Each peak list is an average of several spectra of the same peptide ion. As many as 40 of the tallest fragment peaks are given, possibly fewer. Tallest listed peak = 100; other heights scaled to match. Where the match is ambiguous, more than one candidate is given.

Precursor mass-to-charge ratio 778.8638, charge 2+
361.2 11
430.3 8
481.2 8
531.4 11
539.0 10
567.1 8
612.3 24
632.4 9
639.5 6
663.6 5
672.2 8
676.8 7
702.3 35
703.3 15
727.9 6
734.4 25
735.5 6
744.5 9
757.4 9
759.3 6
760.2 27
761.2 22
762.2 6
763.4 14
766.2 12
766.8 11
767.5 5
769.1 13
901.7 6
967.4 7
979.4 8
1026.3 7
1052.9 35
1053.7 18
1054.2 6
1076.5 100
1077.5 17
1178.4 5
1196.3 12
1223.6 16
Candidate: GFEFPSEMTGIWR (confidence 99%)
Modified residues: none
Chemical formula: C72H101N17O20S
Calculated monoisotopic mass: 1555.7129 Da
Bonds covered: 8 of 12
Protein: Chloride intracellular channel protein 6 (Clic6, Q811Q2)
Location: 567-579
Order taken from the database: G1-F2, S6-E7, G10-I11, W12-R13
Marked peaks:
y2+ 361.2
b4+ 481.2
y4+ 531.4
y9++ 539.0
y10++ 612.3
y5+ 632.4
y11++ 676.8
y6+ 763.4
y8+ 979.4
b9+ 1026.3
y9+ 1076.5
y9+ M+1 1077.5
b11-H2O+ 1178.4
y10+ 1223.6

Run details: In terms of species, the sample is from Rattus norvegicus. How were the ions fragmented? By CID. Expect fragment mass errors of up to 0.5 m/z.